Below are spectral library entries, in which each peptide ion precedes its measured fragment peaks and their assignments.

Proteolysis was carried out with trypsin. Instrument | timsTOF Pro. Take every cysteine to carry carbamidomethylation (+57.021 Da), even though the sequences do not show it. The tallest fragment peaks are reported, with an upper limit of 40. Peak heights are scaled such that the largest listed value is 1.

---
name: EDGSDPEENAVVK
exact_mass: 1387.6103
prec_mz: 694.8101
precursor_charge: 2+
mz: [315.13, 326.10, 360.16, 384.16, 433.63, 451.23, 469.21, 471.16, 492.24, 504.15, 507.16, 513.77, 527.24, 529.17, 530.33, 531.31, 541.19, 541.22, 559.22, 589.77, 603.14, 630.29, 640.29, 659.37, 686.27, 686.29, 686.33, 691.97, 739.36, 788.41, 836.33, 885.46, 886.45, 931.47, 948.50, 1000.49, 1028.44, 1087.52, 1388.61, 1990.87]
relInt: [0.07, 0.05, 0.04, 0.04, 0.03, 0.04, 0.04, 0.06, 0.05, 0.04, 0.04, 0.05, 0.04, 0.03, 0.08, 0.04, 0.04, 0.04, 0.04, 0.04, 0.04, 0.04, 0.16, 0.10, 0.05, 0.04, 0.06, 0.03, 0.04, 0.21, 0.04, 1.00, 0.08, 0.04, 0.09, 0.13, 0.04, 0.08, 0.26, 0.07]
assignment: ["int ENA", null, null, null, null, null, null, null, "y9-NH3++", "b5", null, null, null, null, "y5", null, null, "int PEENA", null, null, null, "y12++", "int PEENAV", "y6", null, "prec-NH3++", null, null, null, "y7", null, "y8", null, null, null, "y9", null, "y10", "prec", null]
Probability correct: 99%

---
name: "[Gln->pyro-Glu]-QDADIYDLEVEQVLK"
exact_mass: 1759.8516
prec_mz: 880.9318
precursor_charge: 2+
mz: [260.19, 298.10, 305.15, 358.16, 367.12, 392.18, 413.13, 414.15, 468.21, 480.20, 487.32, 498.22, 498.24, 521.22, 526.21, 616.37, 618.37, 643.27, 661.28, 670.37, 671.27, 689.27, 698.37, 714.33, 715.43, 749.33, 789.83, 804.30, 813.39, 827.45, 844.47, 849.40, 878.39, 917.39, 919.39, 957.56, 1047.43, 1072.59, 1072.63, 1235.64]
relInt: [0.03, 0.08, 0.03, 0.03, 0.13, 0.04, 1.00, 0.03, 0.03, 0.08, 0.15, 0.62, 0.03, 0.05, 0.60, 0.21, 0.03, 0.04, 0.03, 0.04, 0.04, 0.20, 0.04, 0.05, 0.49, 0.05, 0.03, 0.14, 0.08, 0.04, 0.64, 0.03, 0.04, 0.08, 0.03, 0.26, 0.08, 0.57, 0.03, 0.74]
assignment: ["y2", "b3", null, "int DLE", null, "int DIY", "b4", null, null, null, "y4", "a5", null, "int YDLE", "b5", "y5", null, null, "a6", null, "b6-H2O", "b6", null, null, "y6", null, null, "b7", null, "y7-NH3", "y7", null, null, "b8", null, "y8", null, "y9", null, "y10"]
Probability correct: 99%

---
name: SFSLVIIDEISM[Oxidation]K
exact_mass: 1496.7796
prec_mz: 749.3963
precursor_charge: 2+
mz: [235.11, 294.15, 304.13, 322.14, 323.13, 330.18, 381.17, 407.23, 417.21, 435.22, 453.23, 471.24, 494.26, 506.30, 516.28, 534.29, 584.34, 623.30, 629.37, 647.37, 659.33, 674.32, 706.38, 738.33, 787.42, 833.40, 851.41, 852.45, 858.47, 862.50, 900.50, 926.59, 927.59, 964.50, 999.57, 1012.61, 1063.57, 1176.66, 1263.68, 1480.75]
relInt: [0.09, 0.09, 0.34, 0.31, 0.05, 0.06, 0.10, 0.11, 0.48, 0.21, 0.05, 0.13, 0.08, 0.09, 0.20, 0.41, 0.07, 0.07, 0.06, 0.13, 0.05, 0.06, 0.06, 0.41, 0.12, 0.05, 0.75, 0.11, 0.06, 0.08, 0.41, 0.08, 0.11, 1.00, 0.11, 0.14, 0.77, 0.06, 0.21, 0.12]
assignment: ["b2", "y2", "b3-H2O", "b3", null, null, "y3", "a4", "b4-H2O", "b4", null, "int IIDE", "y4", "a5", "b5-H2O", "b5", null, "y5", "b6-H2O", "b6", null, null, null, "y6", "y7-CH4SO", "y7-H2O", "y7", null, null, null, "y8-CH4SO", null, null, "y8", "y9-CH4SO", null, "y9", "y10", "y11", null]
Probability correct: 99%

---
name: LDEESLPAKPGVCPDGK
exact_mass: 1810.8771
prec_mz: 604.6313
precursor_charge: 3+
mz: [259.09, 297.19, 328.11, 328.12, 374.12, 414.18, 415.19, 416.21, 441.19, 443.14, 461.15, 469.19, 479.24, 550.33, 556.23, 559.22, 564.30, 575.25, 576.24, 619.84, 626.25, 652.86, 655.29, 685.28, 710.36, 727.87, 732.33, 754.35, 793.88, 829.38, 840.90, 922.44, 957.48, 997.47, 1027.51, 1125.57, 1325.69, 1436.73, 1583.76, 1699.79]
relInt: [0.04, 0.04, 0.06, 0.03, 0.05, 0.04, 0.03, 0.26, 0.03, 0.16, 0.06, 0.05, 0.05, 0.07, 0.03, 0.05, 0.04, 0.04, 0.17, 0.09, 0.06, 0.03, 0.05, 0.03, 0.11, 0.08, 0.09, 0.04, 0.04, 0.93, 0.04, 0.05, 0.10, 0.04, 0.07, 1.00, 0.14, 0.07, 0.12, 0.20]
assignment: ["int EE", "int PAK", null, null, null, "int PGVC", "y8++", "y4", null, null, "int DEES", "b4-H2O", "y9++", "int PAKPGV", "b5-H2O", "y5-NH3", null, null, "y5", "y12++", "int PGVCPD", null, null, null, null, "y14++", "y7", null, null, "y8", "y16-H2O++", null, "y9", null, null, "y11", "y13", "y14-H2O", "y15", null]
Probability correct: 99%